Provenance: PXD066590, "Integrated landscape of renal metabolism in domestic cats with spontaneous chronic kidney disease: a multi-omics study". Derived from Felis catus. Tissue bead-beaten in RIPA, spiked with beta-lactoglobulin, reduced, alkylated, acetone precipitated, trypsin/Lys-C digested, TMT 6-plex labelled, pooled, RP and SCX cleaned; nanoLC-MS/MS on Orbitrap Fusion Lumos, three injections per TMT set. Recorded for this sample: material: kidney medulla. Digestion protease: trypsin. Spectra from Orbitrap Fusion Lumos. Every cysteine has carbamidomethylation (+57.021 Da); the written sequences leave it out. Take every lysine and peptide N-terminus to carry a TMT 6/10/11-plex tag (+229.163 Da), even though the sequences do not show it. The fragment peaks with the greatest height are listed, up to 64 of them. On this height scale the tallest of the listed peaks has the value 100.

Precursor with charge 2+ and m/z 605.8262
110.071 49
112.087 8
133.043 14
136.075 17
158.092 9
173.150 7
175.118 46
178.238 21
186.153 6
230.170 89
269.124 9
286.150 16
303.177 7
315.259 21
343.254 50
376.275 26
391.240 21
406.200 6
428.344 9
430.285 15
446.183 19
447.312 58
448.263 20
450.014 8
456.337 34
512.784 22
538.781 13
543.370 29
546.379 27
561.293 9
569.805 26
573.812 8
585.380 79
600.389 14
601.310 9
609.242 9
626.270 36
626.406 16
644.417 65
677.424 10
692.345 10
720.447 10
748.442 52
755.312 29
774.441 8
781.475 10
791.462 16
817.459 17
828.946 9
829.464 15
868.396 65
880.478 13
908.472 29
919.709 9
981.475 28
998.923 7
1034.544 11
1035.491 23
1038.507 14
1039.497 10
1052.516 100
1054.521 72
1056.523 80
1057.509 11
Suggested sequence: LIEYCQR
Conf.: high, 99%
Calculated monoisotopic mass: 1209.6379 Da
Bond coverage: 6 of 6
Stretches of unproven order: none
Annotation:
tag ion	230.170
b3+	585.380
y6+	868.396
b4+	748.442
b1+	343.254
y1+	175.118
y4+	626.270
b2+	456.337
y5+	755.312
b5+	908.472
a1+	315.259
y3-NH3+	446.183
Y immonium	136.075
y2-NH3+	286.150
C(cam) immonium	133.043
a5+	880.478
a4+	720.447
y4-NH3+	609.242
a2+	428.344
y1-NH3+	158.092
R-NH3 immonium	112.087
y2+	303.177